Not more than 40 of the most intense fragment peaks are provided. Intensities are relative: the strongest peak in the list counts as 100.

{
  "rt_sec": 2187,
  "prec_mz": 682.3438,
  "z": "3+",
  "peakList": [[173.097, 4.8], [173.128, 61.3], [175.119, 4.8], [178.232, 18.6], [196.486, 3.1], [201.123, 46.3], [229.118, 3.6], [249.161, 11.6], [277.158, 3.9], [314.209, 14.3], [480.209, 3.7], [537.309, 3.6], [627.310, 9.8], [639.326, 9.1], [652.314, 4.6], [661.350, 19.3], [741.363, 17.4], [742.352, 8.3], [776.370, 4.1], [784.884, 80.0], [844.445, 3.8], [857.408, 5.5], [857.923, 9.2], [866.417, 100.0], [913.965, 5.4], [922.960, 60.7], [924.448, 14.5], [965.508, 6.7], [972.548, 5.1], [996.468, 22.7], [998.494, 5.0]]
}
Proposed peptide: SLLYSDITRPGGNMYTTR
Assignment confidence: 90%
Runners-up: nothing close
Mods: none | Molecular formula: C88H141N25O29S | Theoretical neutral mass: 2044.0048 Da | Precursor mass error: +2.3 ppm | Intensity explained: 79% | Cleavages seen: 7 of 17 | Observed mass: 2044.010 Da
Assigned peaks: y1+ at 175.119; y9+ at 996.468; y11++ at 627.310; y13++ at 741.363; y14++ at 784.884; y15++ at 866.417; y16++ at 922.960; b2+ at 201.123; b3+ at 314.209; y14-NH3++ at 776.370; y15-H2O++ at 857.408; y16-H2O++ at 913.965; a2+ at 173.128; internal DI at 229.118; internal LY-CO at 249.161; internal LY at 277.158

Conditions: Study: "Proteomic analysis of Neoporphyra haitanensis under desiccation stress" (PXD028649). The sample analysed here came from Pyropia haitanensis. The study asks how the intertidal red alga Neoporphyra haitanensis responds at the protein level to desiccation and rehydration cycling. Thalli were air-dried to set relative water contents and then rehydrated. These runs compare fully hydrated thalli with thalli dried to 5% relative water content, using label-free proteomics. Conditions of this sample: material: thalli; treatment: desiccation to 5% relative water content. Enzymatic digestion was performed using trypsin. Precursors were fragmented using HCD; instrument: Orbitrap Fusion Lumos.